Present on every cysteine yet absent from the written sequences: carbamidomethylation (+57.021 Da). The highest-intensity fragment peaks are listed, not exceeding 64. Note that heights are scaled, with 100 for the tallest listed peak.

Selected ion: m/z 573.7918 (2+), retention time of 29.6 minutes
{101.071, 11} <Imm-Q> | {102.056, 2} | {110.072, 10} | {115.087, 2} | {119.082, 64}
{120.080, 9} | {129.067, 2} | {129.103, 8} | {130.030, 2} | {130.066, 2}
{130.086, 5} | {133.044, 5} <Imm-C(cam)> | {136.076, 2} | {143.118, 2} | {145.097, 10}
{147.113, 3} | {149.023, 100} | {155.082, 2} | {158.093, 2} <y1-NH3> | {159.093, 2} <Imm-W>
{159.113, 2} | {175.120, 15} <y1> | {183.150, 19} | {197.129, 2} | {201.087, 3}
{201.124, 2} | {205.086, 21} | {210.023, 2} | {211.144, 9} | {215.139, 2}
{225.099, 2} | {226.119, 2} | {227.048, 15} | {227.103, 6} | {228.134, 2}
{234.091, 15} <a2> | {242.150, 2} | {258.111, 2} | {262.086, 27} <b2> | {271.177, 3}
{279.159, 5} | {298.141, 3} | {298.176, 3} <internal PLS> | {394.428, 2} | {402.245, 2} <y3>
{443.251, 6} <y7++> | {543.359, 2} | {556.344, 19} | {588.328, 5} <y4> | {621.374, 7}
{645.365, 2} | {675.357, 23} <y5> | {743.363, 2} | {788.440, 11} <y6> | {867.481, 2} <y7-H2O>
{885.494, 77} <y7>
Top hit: TCPLSWVQR
Match probability: 99%
Elemental formula: C50H79N15O14S; Theoretical neutral mass: 1145.5652 Da; Share of listed intensity explained: 36%; Backbone bonds with an ion: 6 of 8; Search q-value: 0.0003; Protein match: Disco-interacting protein 2 homolog B (DIP2B, Q9P265); Protein's organism: Homo sapiens; Measured neutral mass: 1145.569 Da; Stretches of unproven order: T1-C2, V7-Q8

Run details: The origin of the sample is Homo sapiens. Experimental condition: strain: 5-8F nasopharyngeal carcinoma cell line; material: cell lysate; health: nasopharyngeal carcinoma; extract: anti-EphA2 co-immunoprecipitate, SDS-PAGE in-gel tryptic digest. Enzymatic digestion was performed using trypsin. Instrument = Q Exactive; fragmentation = HCD.